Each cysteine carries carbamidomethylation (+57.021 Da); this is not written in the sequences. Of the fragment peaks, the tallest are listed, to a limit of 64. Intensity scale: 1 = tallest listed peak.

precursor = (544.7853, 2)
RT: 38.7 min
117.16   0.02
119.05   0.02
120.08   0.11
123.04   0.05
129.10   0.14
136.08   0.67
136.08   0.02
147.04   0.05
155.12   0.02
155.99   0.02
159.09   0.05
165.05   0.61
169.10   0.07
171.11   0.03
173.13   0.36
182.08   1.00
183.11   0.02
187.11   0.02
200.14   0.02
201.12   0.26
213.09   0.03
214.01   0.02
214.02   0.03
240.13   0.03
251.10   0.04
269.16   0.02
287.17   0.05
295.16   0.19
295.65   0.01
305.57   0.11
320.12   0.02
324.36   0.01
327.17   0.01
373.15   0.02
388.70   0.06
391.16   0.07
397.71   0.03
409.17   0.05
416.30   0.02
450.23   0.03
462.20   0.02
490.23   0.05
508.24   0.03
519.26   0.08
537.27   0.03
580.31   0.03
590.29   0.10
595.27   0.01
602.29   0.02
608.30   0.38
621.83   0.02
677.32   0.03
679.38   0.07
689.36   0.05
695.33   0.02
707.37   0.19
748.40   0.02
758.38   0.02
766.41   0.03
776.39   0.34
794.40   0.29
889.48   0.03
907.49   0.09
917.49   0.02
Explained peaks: 182.08 = y1 | 295.16 = y2 | 200.14 = b2 | 287.17 = b3 | 450.23 = b4 | 537.27 = b5 | 608.30 = b6 | 707.37 = b7 | 794.40 = b8 | 397.71 = b8^2+ | 907.49 = b9 | 183.11 = b2-17 | 269.16 = b3-18 | 519.26 = b5-18 | 590.29 = b6-18 | 295.65 = b6-18^2+ | 689.36 = b7-18 | 776.39 = b8-18 | 388.70 = b8-18^2+ | 889.48 = b9-18 | 580.31 = a6 | 679.38 = a7 | 766.41 = a8 | 169.10 = VS-18 internal | 171.11 = AV internal | 173.13 = SL-28 internal | 187.11 = VS internal | 201.12 = SL internal | 251.10 = SY internal | 409.17 = ASYS internal | 136.08 = Imm-Y
Potential peptides:
- KASYSAVSLY | 99%
Modified residues: none | Formula: C50H77N11O16 | Matched intensity: 73% | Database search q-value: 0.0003 | Organism: Mus musculus | Residues the ladder does not order: K1-A2

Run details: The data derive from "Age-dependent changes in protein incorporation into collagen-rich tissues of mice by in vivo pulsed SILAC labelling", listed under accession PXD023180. Sample origin: Mus musculus. Conditions of this sample: treatment: pulsed SILAC heavy lysine diet. The sample was digested using trypsin. Fragmented by HCD.